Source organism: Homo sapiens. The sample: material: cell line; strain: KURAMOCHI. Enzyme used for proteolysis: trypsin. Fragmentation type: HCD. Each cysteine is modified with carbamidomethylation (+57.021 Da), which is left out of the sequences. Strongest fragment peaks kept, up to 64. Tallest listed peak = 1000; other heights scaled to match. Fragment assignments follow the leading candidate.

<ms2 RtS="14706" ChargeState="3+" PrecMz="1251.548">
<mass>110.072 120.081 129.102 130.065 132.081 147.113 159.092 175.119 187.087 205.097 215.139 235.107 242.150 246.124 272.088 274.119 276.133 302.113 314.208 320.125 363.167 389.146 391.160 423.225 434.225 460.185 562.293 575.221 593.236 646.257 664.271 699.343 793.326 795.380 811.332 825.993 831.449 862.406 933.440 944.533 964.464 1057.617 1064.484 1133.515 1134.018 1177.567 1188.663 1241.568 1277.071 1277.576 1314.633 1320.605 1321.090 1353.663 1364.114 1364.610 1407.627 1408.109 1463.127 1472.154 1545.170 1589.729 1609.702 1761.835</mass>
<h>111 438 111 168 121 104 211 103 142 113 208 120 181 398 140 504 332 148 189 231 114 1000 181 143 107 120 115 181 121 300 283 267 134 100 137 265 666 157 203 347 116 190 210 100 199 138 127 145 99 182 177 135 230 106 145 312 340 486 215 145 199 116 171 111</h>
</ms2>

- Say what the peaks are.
  H immonium 110.072 | F immonium 120.081 | y1-H2O+ 129.102 | y1+ 147.113 | W immonium 159.092 | int. FG 205.097 | int. AY 235.107 | a2+ 246.124 | b2+ 274.119 | int. FQ 276.133 | int. WD 302.113 | int. DFG 320.125 | int. FQS 363.167 | b3+ 389.146 | int. DFGA 391.160 | y4+ 434.225 | y5+ 562.293 | b5-H2O+ 575.221 | b5+ 593.236 | b6-H2O+ 646.257 | b6+ 664.271 | y6+ 699.343 | b7-H2O+ 793.326 | y13++ 795.380 | b7+ 811.332 | y7+ 862.406 | y8+ 933.440 | y9+ 1064.484 | y19++ 1133.515 | y19++ M+1 1134.018 | y10+ 1177.567 | y21++ 1241.568 | y22++ 1277.071 | y22++ M+1 1277.576 | y11+ 1314.633 | y23++ 1320.605 | y24++ 1364.114 | y24++ M+1 1364.610 | y25++ 1407.627 | y26-NH3++ 1463.127 | y27++ 1545.170 | y13+ 1589.729

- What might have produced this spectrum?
  1) SWDFGAFQSSSATDSSMEEIFQHLMAYHQEASK - confident, 99%

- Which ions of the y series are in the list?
  y1, y4, y5, y6, y7, y8, y9, y10, y11, y13, y19, y21, y22, y23, y24, y25 and y27.

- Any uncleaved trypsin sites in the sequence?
  No missed cleavages.